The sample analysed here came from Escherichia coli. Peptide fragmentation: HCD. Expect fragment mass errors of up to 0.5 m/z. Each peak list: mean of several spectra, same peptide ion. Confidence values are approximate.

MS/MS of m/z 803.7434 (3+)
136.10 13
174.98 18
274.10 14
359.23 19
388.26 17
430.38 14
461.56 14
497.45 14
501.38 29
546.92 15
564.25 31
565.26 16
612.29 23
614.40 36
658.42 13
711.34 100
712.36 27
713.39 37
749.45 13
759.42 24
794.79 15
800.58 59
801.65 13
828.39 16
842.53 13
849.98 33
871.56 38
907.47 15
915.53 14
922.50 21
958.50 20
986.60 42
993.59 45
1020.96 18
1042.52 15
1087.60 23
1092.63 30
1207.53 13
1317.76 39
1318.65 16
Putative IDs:
1. HAGQVAFPGGAVDDTDASVIAAALR | 0.99
Modified residues: none
Formula: C104H165N31O35
Calculated monoisotopic mass: 2408.2084 Da
Intensity explained: 66%
Bonds covered: 15 of 24
Identified fragments: b7 at 711.34; y8 at 800.58; b11 at 993.59; y10 at 986.60; y13 at 1317.76; y9 at 871.56; y7 at 713.39; y6 at 614.40; y18^2 at 849.98; b6 at 564.25; b12 at 1092.63; y5 at 501.38; y11 at 1087.60; b10 at 922.50; y3 at 359.23; y13 13C at 1318.65; b12^2 at 546.92; b11^2 at 497.45; y4 at 430.38; b13 at 1207.53